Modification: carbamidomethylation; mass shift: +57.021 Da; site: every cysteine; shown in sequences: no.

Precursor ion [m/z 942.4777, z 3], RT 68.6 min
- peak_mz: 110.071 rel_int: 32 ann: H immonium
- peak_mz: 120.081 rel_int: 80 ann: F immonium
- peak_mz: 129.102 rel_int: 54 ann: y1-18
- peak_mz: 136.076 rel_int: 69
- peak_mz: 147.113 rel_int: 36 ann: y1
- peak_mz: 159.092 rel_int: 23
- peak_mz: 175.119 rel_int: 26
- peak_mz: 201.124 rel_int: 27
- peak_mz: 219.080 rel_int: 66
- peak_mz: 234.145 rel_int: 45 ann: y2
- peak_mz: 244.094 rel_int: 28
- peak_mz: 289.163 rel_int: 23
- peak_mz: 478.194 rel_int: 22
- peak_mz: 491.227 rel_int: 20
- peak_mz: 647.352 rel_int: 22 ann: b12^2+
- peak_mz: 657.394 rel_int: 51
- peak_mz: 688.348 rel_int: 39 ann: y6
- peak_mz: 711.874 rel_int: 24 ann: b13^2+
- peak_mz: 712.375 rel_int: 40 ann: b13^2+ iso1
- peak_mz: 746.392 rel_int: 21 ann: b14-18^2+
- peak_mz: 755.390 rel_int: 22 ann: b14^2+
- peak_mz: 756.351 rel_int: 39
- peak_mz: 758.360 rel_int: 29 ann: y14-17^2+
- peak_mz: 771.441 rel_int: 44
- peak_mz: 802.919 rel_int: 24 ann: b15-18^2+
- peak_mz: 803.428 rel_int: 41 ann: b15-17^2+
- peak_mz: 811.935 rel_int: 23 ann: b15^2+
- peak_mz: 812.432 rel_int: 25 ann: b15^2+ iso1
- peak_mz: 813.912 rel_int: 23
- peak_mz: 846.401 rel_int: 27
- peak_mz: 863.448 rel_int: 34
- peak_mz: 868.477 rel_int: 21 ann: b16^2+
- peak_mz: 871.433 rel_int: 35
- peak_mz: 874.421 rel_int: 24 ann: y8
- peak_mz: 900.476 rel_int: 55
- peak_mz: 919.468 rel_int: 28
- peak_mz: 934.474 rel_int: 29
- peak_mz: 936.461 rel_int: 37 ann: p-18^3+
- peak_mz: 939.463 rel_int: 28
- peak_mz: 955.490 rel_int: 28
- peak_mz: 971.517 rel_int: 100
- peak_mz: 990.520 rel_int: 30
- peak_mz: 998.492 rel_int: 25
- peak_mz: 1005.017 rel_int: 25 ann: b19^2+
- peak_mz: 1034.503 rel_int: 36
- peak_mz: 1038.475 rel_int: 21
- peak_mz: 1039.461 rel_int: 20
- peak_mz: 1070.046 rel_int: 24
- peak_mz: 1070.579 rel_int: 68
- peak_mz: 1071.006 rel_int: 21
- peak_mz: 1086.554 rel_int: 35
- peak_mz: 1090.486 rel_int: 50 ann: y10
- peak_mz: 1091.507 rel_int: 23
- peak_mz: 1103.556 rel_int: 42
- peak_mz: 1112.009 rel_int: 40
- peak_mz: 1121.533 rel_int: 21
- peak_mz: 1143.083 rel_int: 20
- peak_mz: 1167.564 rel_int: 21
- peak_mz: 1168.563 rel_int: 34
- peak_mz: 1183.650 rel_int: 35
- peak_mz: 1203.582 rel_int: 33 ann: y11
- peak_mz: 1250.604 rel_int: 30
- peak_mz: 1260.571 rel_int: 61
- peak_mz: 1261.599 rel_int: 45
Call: KPLGFQDLGSHLESLLSEGEPIEDSK, probability 90%
Monoisotopic mass: 2824.4131 Da | Precursor error: -0.6 ppm | Backbone bonds with an ion: 10 of 25 | Order not shown by the fragments: K1-L12, S17-E18, P21-D24

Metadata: The sample under study is from Scophthalmus maximus. Sample conditions: material: liver lipid droplets; time: 48 hours post-injection; treatment: PBS injection (control). Proteins were digested with trypsin. Instrument and fragmentation method: Q Exactive HF, HCD.